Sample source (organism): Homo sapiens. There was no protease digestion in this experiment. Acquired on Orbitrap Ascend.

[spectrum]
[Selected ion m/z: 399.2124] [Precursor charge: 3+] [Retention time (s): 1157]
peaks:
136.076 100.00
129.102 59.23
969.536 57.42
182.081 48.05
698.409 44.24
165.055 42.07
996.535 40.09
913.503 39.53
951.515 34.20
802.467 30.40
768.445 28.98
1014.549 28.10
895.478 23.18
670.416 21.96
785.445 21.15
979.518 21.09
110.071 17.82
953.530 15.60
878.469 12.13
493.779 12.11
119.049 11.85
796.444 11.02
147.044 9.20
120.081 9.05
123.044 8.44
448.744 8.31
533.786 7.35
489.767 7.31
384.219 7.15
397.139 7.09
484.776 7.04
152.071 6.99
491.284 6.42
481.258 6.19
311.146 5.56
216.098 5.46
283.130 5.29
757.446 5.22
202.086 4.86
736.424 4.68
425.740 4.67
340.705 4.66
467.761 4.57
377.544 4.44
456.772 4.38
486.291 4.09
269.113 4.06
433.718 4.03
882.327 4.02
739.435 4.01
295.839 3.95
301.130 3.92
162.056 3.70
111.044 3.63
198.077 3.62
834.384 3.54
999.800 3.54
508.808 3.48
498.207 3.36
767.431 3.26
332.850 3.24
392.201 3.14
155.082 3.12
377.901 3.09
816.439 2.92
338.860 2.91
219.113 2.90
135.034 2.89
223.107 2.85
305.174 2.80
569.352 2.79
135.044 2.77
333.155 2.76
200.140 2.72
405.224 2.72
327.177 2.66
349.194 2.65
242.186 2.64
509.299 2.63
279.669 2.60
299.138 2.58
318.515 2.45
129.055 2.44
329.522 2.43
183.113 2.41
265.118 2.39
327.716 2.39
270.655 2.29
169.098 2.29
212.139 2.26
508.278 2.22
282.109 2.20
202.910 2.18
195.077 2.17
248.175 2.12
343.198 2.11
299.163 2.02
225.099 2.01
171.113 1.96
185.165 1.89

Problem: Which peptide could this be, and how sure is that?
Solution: LKRYHSQTY
Est. probability: 0.98

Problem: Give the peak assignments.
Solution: 110.071 (immonium H) | 136.076 (immonium Y) | 182.081 (y1) | 242.186 (b2) | 265.118 (y2-18) | 283.130 (y2) | 340.705 (b5-18^2+) | 384.219 (b6-18^2+) | 448.744 (b7-17^2+) | 670.416 (a5) | 698.409 (b5) | 757.446 (a6) | 767.431 (b6-18) | 785.445 (b6) | 913.503 (b7) | 996.535 (b8-18) | 1014.549 (b8)

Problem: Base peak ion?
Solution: The peak at m/z 136.076 comes from immonium Y, that is, the immonium ion of tyrosine.